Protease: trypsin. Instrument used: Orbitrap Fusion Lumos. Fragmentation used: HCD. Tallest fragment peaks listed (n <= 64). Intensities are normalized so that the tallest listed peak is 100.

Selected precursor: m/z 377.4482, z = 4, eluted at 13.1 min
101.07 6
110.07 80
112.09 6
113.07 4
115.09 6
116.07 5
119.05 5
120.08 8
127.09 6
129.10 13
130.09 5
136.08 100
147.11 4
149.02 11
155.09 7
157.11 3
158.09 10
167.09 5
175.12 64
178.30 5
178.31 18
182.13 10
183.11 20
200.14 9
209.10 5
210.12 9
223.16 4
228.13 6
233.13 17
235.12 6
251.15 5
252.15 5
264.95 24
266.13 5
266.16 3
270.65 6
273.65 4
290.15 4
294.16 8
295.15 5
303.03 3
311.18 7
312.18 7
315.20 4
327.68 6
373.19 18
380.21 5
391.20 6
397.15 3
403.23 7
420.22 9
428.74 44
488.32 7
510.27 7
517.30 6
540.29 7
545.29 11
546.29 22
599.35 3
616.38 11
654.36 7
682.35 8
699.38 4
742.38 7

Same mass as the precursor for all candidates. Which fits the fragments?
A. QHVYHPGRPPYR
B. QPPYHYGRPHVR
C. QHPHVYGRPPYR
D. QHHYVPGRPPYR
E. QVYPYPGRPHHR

The answer is E. b and y ion matches: 2 for A, 1 for B, 2 for C, 2 for D and 9 for E.

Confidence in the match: almost certain
Fragment matches:
| m/z | ion |
|---|---|
| 101.07 | a1 |
| 110.07 | H immonium |
| 112.09 | R-NH3 immonium |
| 136.08 | Y immonium |
| 157.11 | y1-H2O |
| 158.09 | y1-NH3 |
| 175.12 | y1 |
| 200.14 | a2 |
| 210.12 | b2-H2O |
| 228.13 | b2 |
| 235.12 | int PH |
| 273.65 | y4++ |
| 295.15 | y2-NH3 |
| 311.18 | int PGR |
| 312.18 | y2 |
| 373.19 | precursor-NH3++++ |
| 380.21 | y6++ |
| 391.20 | b3 |
| 420.22 | y7-NH3++ |
| 428.74 | y7++ |
| 510.27 | y8++ |
| 545.29 | int PGRPH |
| 546.29 | y4 |
| 682.35 | int PGRPHH |
| 742.38 | y6-NH3 |